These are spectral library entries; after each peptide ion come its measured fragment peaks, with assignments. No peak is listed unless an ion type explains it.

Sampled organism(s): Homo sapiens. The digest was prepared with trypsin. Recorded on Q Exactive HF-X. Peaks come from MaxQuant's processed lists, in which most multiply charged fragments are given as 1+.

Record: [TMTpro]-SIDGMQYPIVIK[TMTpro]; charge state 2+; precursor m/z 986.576
136.076 14 imm. Y
183.149 9 int PI-CO
211.144 10 int PI
305.214 34 intact tag
310.213 15 int PIV
317.128 3 int GMQ
364.252 5 a1
392.247 29 b1
451.320 100 y1
477.336 5 a2
487.321 4 b2-H2O
505.331 15 b2
564.405 45 y2
620.359 53 b3
663.473 39 y3
677.380 26 b4
780.426 15 a5
790.412 4 b5-H2O
808.420 38 b5
873.611 71 y5
908.484 7 a6
909.487 7 a6 isotope
936.479 95 b6
1036.673 13 y6
1071.550 16 a7
1099.542 67 b7
1352.794 11 y9
1408.746 15 b10
1521.827 5 b11
How sure: 0.99

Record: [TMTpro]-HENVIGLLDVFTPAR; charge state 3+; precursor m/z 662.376
110.072 12 imm. H
120.081 3 imm. F
143.118 2 int IG-CO
169.097 3 int PA
171.113 2 int IG
175.119 7 y1
221.640 6 b1++
226.082 1 int EN-H2O
229.118 1 int LD
244.093 2 int EN
284.197 1 int IGL
305.214 2 intact tag
326.182 11 y3-NH3
334.178 2 b3-H2O++
334.669 2 b3-NH3++
343.206 6 y3
383.712 2 b4-H2O++
399.226 3 int GLLD
414.279 2 a1
427.230 2 y4-NH3
442.274 11 b1
444.257 4 y4
543.321 3 a2
571.316 21 b2
591.325 10 y5
657.364 12 a3
685.359 100 b3
690.394 20 y6
756.433 34 a4
784.428 34 b4
805.421 17 y7
869.517 3 a5
897.512 5 b5
918.505 11 y8
937.507 2 b6-NH3
954.534 15 b6
1031.589 3 y9
1070.596 1 y10-H2O
1088.611 21 y10
1201.695 7 y11
How sure: 0.99